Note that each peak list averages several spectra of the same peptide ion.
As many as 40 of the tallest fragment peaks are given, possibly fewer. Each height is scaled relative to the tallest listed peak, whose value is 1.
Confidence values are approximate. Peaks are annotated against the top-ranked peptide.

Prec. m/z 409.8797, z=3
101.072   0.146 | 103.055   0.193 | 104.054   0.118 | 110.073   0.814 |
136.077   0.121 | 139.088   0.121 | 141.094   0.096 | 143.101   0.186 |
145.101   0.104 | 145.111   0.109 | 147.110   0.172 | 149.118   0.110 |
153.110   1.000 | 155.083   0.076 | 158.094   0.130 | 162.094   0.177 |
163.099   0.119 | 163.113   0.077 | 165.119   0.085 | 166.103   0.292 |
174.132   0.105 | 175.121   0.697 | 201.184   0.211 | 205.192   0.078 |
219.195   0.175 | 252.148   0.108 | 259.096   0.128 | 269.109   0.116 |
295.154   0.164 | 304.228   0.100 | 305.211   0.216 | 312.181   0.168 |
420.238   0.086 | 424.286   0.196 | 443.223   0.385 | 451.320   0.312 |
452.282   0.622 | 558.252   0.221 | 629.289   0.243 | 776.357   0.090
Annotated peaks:
y1	175.121
y2	312.181
y3	443.223
y4	558.252
y5	629.289
y6	776.357
b1	452.282
y1-NH3	158.094
y2-NH3	295.154
a1	424.286
int MH	269.109
M immonium	104.054
H immonium	110.073
cleaved tag	305.211
Possible sequences: {"(itraq8)-FFADMHR": "99%"}
Modified residues: an iTRAQ 8-plex tag on the N-terminus
Calculated monoisotopic mass: 1226.6173 Da
Explained intensity: 48%
Bond coverage: 6 of 6
Stretches of unproven order: none

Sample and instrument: Origin (species): Escherichia coli. Fragmentation used: HCD.